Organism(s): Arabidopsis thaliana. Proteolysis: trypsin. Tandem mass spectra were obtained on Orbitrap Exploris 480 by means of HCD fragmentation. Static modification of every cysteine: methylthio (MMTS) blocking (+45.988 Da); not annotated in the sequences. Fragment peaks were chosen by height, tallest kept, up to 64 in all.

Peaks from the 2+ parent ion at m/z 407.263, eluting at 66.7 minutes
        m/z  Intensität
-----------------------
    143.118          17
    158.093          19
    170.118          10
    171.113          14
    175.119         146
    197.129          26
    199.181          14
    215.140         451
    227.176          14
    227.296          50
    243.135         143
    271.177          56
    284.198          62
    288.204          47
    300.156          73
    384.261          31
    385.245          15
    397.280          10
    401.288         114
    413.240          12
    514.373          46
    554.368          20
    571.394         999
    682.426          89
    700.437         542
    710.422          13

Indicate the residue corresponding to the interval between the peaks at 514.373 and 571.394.
The residue mass of glycine (G) is 57.021, which matches the gap of 57.021.

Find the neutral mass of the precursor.
812.511 Da, obtained as 2 × (m/z − 1.00728).

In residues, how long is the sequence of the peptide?
Number of residues: 7.

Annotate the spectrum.
ion	m/z
y1	175.12
y2	288.20
y3	401.29
y4	514.37
y5	571.39
y6	700.44
b2	243.14
b3	300.16
b4	413.24
y1-17	158.09
y2-17	271.18
y3-17	384.26
y5-17	554.37
y6-18	682.43
a2	215.14
a4	385.25
int. GL-28	143.12
int. GL	171.11
int. LL-28	199.18
int. LL	227.18
int. GLL	284.20
int. GLLI	397.28

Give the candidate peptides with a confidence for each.
LEGLLIR (confidence 99%)

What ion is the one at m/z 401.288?
For m/z 401.288, the assignment is y3: the last 3 residues (LIR), charge 1+.

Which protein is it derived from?
At5g13560 (At5g13560, Q8GY46), residues 279 to 285; it is shared, with other genes numbering 4.

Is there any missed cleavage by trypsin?
None present.

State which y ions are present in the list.
y1, y2, y3, y4, y5 and y6.